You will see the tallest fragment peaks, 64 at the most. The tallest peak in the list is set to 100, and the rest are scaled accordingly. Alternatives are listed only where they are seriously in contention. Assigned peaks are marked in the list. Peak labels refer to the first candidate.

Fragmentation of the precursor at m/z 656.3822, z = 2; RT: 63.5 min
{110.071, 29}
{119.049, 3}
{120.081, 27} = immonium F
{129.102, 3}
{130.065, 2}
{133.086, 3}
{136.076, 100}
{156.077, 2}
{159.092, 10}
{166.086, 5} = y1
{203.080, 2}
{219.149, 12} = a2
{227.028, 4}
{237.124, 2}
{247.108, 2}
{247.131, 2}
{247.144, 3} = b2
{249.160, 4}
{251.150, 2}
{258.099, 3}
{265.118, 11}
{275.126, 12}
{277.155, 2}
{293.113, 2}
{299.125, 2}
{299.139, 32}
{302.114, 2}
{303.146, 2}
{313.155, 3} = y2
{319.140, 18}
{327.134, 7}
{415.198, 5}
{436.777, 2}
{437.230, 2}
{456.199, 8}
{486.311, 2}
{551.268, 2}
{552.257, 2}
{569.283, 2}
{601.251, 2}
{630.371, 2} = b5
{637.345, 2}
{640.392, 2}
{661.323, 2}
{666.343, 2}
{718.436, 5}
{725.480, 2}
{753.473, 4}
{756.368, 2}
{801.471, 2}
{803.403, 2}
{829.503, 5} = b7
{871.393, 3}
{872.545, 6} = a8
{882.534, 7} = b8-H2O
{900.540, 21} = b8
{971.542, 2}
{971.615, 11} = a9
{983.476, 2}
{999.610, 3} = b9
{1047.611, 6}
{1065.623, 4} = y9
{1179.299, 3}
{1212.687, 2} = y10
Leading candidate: VFLNRAKAVFF
Reliability: 0.99
Molecular formula: C65H98N16O13 | Share of listed intensity explained: 25% | Bond coverage: 7 of 10 | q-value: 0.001 | From protein: Transmembrane glycoprotein NMB (GPNMB, Q14956) | Protein positions: 543-553 | Taxon: Homo sapiens | Measured neutral mass: 1310.750 Da | Order not shown by the fragments: L3-R5, A6-K7

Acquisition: The sample material stems from Homo sapiens. Experimental condition: material: lung tumor tissue; clinical group: non-small cell lung carcinoma; extract: MHC class I immunoprecipitation (W6/32), eluted peptides. The experiment did not involve protease digestion of the sample. MS used: orbitrap.